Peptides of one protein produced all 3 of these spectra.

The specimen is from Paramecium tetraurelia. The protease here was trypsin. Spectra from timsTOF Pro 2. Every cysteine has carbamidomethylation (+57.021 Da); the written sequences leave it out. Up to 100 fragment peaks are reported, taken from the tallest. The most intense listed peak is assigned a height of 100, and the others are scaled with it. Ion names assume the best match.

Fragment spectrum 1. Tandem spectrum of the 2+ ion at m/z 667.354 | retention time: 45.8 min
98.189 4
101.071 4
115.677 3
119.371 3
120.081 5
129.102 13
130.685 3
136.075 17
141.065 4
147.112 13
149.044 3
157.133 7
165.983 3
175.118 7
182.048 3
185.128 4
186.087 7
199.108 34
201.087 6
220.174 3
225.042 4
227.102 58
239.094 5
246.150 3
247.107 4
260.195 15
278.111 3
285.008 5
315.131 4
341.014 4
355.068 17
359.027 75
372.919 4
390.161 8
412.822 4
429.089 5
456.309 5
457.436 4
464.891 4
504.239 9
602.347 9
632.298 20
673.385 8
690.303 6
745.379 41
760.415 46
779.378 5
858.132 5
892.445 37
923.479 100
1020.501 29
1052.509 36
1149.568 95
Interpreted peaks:
147.112: y1 +K
260.195: y2 +L
602.347: y6
673.385: y7 +A
760.415: y8 +S
923.479: y9 +Y
1052.509: y10 +E
1149.568: y11 +P
185.128: b2 +LA
129.102: y1-H2O
157.133: a2
199.108: internal-PE-CO
201.087: internal-AE
227.102: internal-PE
390.161: internal-PEY
136.075: Imm-Y
Proposed peptide: LAPEYSAAAAELK
Confidence: 99%
Other contenders: none
Another precursor seems to contribute: GGAEQFIQEAER/2 at m/z 667.82, with y1 175.118, b3 186.087, b4 315.131, y4 504.239, y5 632.298, y6 745.379, y7 892.445, y8 1020.501

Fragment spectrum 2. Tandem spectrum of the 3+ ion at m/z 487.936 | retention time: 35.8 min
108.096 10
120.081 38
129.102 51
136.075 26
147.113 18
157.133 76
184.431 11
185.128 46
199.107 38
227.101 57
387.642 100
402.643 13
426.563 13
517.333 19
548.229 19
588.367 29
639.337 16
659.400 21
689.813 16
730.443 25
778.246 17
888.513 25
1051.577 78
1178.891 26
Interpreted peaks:
147.113: y1 +K
517.333: y4 +ELK
588.367: y5 +A
659.400: y6 +A
730.443: y7 +A
888.513: y9 +SA
1051.577: y10 +Y
639.337: y12++ +PE
426.563: y12+++
185.128: b2 +LA
129.102: y1-H2O
157.133: a2
199.107: internal-PE-CO
227.101: internal-PE
548.229: internal-PEYSA
136.075: Imm-Y
Proposed peptide: LAPEYSAAAAELKK
Confidence: 99%
Other contenders: none

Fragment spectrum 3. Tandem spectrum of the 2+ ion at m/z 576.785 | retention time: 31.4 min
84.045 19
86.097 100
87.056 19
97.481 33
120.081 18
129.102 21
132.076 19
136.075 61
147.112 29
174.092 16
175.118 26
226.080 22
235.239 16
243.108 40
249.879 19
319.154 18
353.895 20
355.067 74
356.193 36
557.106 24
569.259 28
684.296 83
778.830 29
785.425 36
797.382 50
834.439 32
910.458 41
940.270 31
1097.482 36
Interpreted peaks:
175.118: y1 +R
569.259: y5
684.296: y6 +D
797.382: y7 +I
910.458: y8 +I
243.108: b2 +NQ
356.193: b3 +I
226.080: b2-NH3
87.056: a1
84.045: Imm-Q-NH3
86.097: Imm-L/I
136.075: Imm-Y
Proposed peptide: NQIIDYSSGR
Confidence: 99%
Other contenders: none

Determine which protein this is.
Protein disulfide-isomerase (GSPATT00038399001, A0CHN0).

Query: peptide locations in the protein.
LAPEYSAAAAELK (57-69), LAPEYSAAAAELKK (57-70), NQIIDYSSGR (448-457).

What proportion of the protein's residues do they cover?
Covered residues: 24/483 (5%).